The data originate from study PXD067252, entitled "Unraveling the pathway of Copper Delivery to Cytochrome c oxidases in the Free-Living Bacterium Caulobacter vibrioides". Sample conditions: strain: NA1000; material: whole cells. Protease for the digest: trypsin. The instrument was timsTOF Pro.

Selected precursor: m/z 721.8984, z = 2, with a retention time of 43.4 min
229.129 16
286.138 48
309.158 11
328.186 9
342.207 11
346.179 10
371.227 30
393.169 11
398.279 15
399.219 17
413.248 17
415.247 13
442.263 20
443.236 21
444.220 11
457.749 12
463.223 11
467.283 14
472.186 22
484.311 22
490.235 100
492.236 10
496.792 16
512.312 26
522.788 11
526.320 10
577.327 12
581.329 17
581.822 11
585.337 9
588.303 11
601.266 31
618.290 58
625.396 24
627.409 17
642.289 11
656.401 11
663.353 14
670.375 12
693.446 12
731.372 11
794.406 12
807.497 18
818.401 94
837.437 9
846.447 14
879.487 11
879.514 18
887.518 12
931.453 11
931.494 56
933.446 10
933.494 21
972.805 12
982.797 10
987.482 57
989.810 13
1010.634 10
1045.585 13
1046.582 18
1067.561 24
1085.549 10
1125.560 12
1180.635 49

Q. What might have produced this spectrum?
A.
- AVDLLLSIQPMDK, probability 0.99

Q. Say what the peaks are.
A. {"y4": 490.235, "y7": 818.401, "y5": 618.290, "y8": 931.494, "b3": 286.138, "y5-NH3": 601.266, "a4": 371.227, "b5": 512.312, "b6": 625.396, "a5": 484.311, "int. QPMD": 472.186, "int. LSIQ": 442.263, "b8-H2O": 807.497, "b4": 399.219, "y9^2": 522.788, "y6": 731.372, "int. VDL": 328.186}

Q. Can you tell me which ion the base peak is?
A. The peak at m/z 490.235 comes from y4, that is, the last 4 residues (PMDK), charge 1+.

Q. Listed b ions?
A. b3, b4, b5 and b6.